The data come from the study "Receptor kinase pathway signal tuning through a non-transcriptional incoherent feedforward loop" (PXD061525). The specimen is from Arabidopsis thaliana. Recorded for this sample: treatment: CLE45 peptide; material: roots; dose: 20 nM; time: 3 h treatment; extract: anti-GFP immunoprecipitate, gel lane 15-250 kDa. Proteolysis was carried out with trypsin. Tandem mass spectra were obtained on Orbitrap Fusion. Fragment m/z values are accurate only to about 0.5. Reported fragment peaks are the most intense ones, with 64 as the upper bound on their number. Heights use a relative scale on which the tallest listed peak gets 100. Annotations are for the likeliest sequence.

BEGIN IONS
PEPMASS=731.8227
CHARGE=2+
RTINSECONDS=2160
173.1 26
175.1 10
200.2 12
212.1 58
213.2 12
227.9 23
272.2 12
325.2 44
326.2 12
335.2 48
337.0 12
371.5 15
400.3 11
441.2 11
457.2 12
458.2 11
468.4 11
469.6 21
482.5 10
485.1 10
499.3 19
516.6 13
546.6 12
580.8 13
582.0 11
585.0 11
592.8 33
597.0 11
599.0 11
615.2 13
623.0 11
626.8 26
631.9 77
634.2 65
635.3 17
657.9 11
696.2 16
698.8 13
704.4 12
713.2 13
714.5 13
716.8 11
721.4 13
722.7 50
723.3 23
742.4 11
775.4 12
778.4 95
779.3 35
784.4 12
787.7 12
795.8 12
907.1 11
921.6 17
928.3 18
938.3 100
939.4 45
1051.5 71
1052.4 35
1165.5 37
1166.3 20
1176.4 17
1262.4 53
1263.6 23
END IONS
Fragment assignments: 175.1 -> y1 +R | 335.2 -> y2 +C(+57.02) | 634.2 -> y5 +PSD | 721.4 -> y6 +S | 778.4 -> y7 +G | 938.3 -> y8 +C(+57.02) | 1051.5 -> y9 +L | 1165.5 -> y10 +N | 1262.4 -> y11 +P | 631.9 -> y11(2+) | 742.4 -> b7 | 173.1 -> a2 | 722.7 -> precursor-18(2+) | 635.3 -> y5+i | 779.3 -> y7+i | 939.4 -> y8+i | 1052.4 -> y9+i | 1166.3 -> y10+i | 1263.6 -> y11+i
Best hit: SLPNLC(+57.02)GSPSDC(+57.02)R - high, 99%
Theoretical neutral mass: 1461.6340 Da
Matched intensity: 54%
Cleavages seen: 9 of 12
Residues the ladder does not order: S1-L2, P9-D11